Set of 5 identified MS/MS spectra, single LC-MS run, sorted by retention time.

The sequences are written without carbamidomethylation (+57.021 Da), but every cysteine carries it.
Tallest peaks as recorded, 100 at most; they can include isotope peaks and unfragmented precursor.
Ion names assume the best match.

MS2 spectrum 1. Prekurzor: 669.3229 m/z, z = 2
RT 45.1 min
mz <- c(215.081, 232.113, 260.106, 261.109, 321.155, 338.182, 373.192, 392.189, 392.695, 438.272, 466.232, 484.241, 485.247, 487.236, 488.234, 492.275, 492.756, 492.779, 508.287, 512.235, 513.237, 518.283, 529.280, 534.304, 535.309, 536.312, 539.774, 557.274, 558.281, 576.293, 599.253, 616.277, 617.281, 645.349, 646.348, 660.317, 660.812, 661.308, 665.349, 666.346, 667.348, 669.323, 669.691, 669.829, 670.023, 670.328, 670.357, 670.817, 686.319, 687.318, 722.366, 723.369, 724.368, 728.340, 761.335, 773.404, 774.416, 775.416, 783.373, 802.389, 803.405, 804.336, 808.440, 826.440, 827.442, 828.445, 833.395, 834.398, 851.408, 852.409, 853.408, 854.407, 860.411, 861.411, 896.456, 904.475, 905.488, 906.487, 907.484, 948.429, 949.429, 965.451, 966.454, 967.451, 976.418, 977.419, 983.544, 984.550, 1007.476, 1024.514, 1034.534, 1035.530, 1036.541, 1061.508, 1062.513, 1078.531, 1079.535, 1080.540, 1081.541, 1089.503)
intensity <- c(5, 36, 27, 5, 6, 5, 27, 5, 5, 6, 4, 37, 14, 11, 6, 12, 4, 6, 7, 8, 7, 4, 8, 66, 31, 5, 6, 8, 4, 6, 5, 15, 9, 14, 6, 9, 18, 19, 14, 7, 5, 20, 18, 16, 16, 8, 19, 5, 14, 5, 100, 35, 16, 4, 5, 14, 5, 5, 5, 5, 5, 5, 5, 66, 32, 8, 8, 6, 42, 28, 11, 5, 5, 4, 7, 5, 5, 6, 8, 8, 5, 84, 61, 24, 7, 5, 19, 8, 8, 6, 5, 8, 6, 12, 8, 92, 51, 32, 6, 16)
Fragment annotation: y2 +YR 338.182, y4 +PV 534.304, y5 +M 665.349, y6 +G 722.366, y7 +E 851.408, y8 +N 965.451, y9 +L 1078.531, y9++ 539.774, b2 +CV 260.106, b3 +L 373.192, b4 +N 487.236, b5 +E 616.277, b7 +GM 804.336, y2-NH3 321.155, y7-H2O 833.395, y8-NH3 948.429, y9-NH3 1061.508, b5-NH3 599.253, a2 232.113, p-H2O++ 660.317, p-NH3++ 660.812, p++ 669.323, b2 iso1 261.109, y4 iso1 535.309, y4 iso2 536.312, b5 iso1 617.281, p-NH3++ iso1 661.308, p++ iso1 669.829, p++ iso2 670.328, y6 iso1 723.369, y6 iso2 724.368, y7-H2O iso1 834.398, y7 iso1 852.409, y7 iso2 853.408, y7 iso3 854.407, y8-NH3 iso1 949.429, y8 iso1 966.454, y8 iso2 967.451, y9-NH3 iso1 1062.513, y9 iso1 1079.535, y9 iso2 1080.540, y9 iso3 1081.541
First choice: CVLNEGMPVYR
Assignment confidence: very high, 99%

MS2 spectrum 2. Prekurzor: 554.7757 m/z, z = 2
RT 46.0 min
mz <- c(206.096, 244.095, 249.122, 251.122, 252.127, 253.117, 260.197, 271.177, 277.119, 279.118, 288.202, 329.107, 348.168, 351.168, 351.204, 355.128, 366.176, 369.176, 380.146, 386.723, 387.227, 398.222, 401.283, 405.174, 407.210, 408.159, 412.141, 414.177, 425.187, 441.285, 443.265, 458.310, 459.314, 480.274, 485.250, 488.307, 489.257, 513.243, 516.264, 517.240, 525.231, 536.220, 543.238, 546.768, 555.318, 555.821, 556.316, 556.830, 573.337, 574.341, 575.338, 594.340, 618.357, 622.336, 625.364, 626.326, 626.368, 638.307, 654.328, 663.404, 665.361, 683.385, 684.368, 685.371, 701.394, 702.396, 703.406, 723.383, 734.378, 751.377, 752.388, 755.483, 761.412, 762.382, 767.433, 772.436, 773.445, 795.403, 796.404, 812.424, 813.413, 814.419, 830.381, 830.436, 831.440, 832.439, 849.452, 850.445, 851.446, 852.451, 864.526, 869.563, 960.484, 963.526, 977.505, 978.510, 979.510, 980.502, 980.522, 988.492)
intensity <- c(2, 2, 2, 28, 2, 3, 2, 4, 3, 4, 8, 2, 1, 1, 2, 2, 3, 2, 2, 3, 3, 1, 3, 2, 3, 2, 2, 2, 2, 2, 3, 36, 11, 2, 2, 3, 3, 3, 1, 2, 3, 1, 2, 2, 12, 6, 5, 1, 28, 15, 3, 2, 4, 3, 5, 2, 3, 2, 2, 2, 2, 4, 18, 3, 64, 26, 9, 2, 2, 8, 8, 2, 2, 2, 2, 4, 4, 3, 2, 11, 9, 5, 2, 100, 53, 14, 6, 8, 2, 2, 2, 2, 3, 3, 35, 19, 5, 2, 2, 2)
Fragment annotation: y2 +LR 288.202, y3 +I 401.283, y4 +G 458.310, y5 +D 573.337, y6 +Q 701.394, y6++ 351.204, y7 +E 830.436, y8 +F 977.505, y8++ 489.257, b2 +MF 279.118, b3 +E 408.159, b4 +Q 536.220, y2-NH3 271.177, y4-NH3 441.285, y6-H2O 683.385, y6-NH3 684.368, y7-H2O 812.424, y7-NH3 813.413, y7-NH3++ 407.210, y8-NH3 960.484, a2 251.122, int(QD) 244.095, int(FE-CO) 249.122, int(FE) 277.119, int(FEQ) 405.174, a2 iso1 252.127, y4 iso1 459.314, y5 iso1 574.341, y6-NH3 iso1 685.371, y6 iso1 702.396, y6 iso2 703.406, y7-NH3 iso1 814.419, y7 iso1 831.440, y7 iso2 832.439, y8 iso1 978.510, y8 iso2 979.510, y8 iso3 980.522
First choice: MFEQDGILR
Assignment confidence: very high, 99%

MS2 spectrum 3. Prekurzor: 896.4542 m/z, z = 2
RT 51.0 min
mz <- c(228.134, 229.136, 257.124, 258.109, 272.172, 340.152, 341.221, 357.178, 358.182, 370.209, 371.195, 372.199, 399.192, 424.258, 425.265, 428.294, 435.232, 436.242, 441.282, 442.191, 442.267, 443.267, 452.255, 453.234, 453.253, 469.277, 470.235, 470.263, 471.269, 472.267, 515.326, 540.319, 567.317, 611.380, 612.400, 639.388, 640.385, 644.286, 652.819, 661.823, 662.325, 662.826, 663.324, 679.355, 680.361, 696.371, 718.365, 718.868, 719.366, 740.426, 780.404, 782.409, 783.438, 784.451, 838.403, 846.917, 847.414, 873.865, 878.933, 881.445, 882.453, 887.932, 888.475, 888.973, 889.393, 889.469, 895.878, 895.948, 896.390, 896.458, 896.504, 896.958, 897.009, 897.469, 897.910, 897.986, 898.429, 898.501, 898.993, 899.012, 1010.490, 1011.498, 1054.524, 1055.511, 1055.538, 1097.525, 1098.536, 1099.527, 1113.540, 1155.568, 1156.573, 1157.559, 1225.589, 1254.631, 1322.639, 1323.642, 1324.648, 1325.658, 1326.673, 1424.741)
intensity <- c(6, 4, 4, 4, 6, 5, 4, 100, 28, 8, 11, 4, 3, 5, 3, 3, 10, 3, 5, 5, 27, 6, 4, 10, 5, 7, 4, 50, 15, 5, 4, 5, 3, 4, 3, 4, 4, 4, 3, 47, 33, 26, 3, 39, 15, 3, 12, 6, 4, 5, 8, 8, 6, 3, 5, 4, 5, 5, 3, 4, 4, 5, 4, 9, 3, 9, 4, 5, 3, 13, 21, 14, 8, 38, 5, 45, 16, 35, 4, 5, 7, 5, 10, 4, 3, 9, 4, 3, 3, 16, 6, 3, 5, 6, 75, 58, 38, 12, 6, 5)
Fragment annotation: y2 +PR 272.172, y3 +Y 435.232, y5 +PF 679.355, y6 +T 780.404, y7 +T 881.445, y8 +E 1010.490, y9 +S 1097.525, y10 +Q 1225.589, y11 +P 1322.639, y11++ 661.823, y12++ +I 718.365, y14++ +QE 846.917, b2 +VQ 228.134, b3 +E 357.178, b4 +I 470.263, b5 +P 567.317, b7 +QS 782.409, b10 +ETT 1113.540, y11-H2O++ 652.819, y14-NH3++ 838.403, b3-NH3 340.152, b4-H2O 452.255, b4-NH3 453.234, a4 442.267, p-NH3++ 887.932, int(QE) 258.109, int(QEI) 371.195, int(PQSE) 442.191, int(PQSETT) 644.286, b3 iso1 358.182, int(QEI) iso1 372.199, a4 iso1 443.267, b4 iso1 471.269, y11++ iso1 662.325, y11++ iso2 662.826, y11++ iso3 663.324, y5 iso1 680.361, y12++ iso1 718.868, y12++ iso2 719.366, y14++ iso1 847.414, y7 iso1 882.453, y8 iso1 1011.498, y9 iso1 1098.536, y11 iso1 1323.642, y11 iso2 1324.648, y11 iso3 1325.658
First choice: VQEIPQSETTPFYPR
Assignment confidence: very high, 99%

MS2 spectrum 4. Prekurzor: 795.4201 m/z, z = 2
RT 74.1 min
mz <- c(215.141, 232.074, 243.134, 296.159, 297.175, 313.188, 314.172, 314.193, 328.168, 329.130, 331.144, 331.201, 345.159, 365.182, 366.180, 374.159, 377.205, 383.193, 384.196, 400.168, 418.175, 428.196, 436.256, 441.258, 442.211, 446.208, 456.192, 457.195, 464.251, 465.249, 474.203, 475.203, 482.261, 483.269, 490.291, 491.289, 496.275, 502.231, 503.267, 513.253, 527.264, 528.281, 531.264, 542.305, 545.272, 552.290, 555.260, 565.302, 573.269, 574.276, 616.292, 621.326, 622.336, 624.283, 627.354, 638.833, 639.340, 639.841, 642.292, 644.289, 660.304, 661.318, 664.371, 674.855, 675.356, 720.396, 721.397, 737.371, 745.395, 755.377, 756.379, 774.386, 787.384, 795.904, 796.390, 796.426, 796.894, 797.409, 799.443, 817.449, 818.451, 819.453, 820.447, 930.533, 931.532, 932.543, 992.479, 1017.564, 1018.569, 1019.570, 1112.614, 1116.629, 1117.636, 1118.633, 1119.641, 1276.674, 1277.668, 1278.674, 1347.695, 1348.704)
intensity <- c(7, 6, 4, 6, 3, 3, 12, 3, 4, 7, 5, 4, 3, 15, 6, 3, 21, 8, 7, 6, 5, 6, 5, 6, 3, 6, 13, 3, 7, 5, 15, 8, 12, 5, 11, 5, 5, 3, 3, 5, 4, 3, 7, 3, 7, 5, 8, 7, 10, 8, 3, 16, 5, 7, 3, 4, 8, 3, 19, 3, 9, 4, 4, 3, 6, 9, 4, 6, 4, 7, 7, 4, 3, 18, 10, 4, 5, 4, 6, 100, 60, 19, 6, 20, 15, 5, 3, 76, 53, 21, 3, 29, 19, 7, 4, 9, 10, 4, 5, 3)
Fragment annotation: y3 +TEK 377.205, y4 +I 490.291, y5 +M 621.326, y6 +V 720.396, y7 +P 817.449, y8 +L 930.533, y9 +S 1017.564, y10 +V 1116.629, y11 +C 1276.674, y11++ 638.833, y12 +A 1347.695, b2 +EL 243.134, b3 +A 314.172, b4 +C 474.203, b5 +V 573.269, b6 +S 660.304, y7-H2O 799.443, b3-H2O 296.159, b4-H2O 456.192, b5-H2O 555.260, b6-H2O 642.292, b7-H2O 755.377, a2 215.141, a4 446.208, a5 545.272, int(AC) 232.074, int(PVM) 328.168, int(ACV) 331.144, int(LAC) 345.159, int(ACVS) 418.175, int(PVMIT) 542.305, b4-H2O iso1 457.195, b4 iso1 475.203, b5 iso1 574.276, y6 iso1 721.397, y7 iso1 818.451, y7 iso2 819.453, y8 iso1 931.532, y8 iso2 932.543, y9 iso1 1018.569, y9 iso2 1019.570, y10 iso1 1117.636, y10 iso2 1118.633, y10 iso3 1119.641, y11 iso1 1277.668, y11 iso2 1278.674, y12 iso1 1348.704
First choice: ELACVSLPVMITEK
Assignment confidence: very high, 99%

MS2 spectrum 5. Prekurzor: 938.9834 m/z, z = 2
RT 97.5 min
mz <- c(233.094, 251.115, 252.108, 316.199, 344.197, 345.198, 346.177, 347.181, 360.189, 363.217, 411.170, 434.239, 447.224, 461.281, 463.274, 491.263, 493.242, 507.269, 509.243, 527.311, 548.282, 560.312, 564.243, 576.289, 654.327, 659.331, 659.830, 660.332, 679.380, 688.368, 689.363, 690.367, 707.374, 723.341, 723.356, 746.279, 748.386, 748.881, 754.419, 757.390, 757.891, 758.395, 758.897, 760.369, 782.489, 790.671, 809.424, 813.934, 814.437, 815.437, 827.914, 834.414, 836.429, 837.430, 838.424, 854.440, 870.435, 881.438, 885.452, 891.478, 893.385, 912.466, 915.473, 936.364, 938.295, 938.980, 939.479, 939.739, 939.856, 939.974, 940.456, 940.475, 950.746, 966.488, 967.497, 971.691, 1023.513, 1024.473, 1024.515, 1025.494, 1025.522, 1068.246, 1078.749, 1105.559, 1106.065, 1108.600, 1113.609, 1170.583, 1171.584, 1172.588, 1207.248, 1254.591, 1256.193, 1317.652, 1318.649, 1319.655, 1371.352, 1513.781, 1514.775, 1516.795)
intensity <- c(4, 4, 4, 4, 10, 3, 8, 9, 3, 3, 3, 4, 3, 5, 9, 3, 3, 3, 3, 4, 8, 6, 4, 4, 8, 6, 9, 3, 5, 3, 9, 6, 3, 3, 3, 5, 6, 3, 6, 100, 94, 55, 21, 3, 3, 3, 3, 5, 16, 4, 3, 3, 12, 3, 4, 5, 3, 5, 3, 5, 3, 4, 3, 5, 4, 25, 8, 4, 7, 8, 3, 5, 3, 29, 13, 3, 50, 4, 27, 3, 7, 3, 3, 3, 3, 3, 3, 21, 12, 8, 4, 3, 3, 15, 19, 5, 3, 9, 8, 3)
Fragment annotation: y6 754.419, y8 +PD 966.488, y9 +G 1023.513, y10 +F 1170.583, y11 +F 1317.652, y11++ 659.331, y13 +PV 1513.781, y13++ 757.390, y14++ +I 813.934, b5 560.312, b6 +F 707.374, b7 +F 854.440, y13-H2O++ 748.386, b2-H2O 233.094, b3-H2O 346.177, b6-H2O 689.363, b7-H2O 836.429, a6 679.380, p++ 938.980, int(PVF) 344.197, int(PVFF) 491.263, int(PVF) iso1 345.198, y11++ iso1 659.830, y11++ iso2 660.332, b6-H2O iso1 690.367, y13-H2O++ iso1 748.881, y13++ iso1 757.891, y13++ iso2 758.395, y13++ iso3 758.897, b7-H2O iso1 837.430, p++ iso1 939.479, p++ iso2 939.974, p++ iso3 940.475, y8 iso1 967.497, y9 iso1 1024.515, y9 iso2 1025.522, y10 iso1 1171.584, y10 iso2 1172.588, y11 iso1 1318.649, y11 iso2 1319.655, y13 iso1 1514.775
First choice: YSIPVFFGPDFFAEIK
Assignment confidence: very high, 99%

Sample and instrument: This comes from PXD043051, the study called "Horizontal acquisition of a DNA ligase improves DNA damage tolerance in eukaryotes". Taxonomy: Adineta vaga. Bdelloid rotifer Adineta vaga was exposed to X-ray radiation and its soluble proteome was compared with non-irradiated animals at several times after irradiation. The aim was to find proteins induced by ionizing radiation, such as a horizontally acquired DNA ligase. Recorded for this sample: material: whole animal soluble protein extract. The digestion used trypsin. Mass spectrometer used: timsTOF Pro.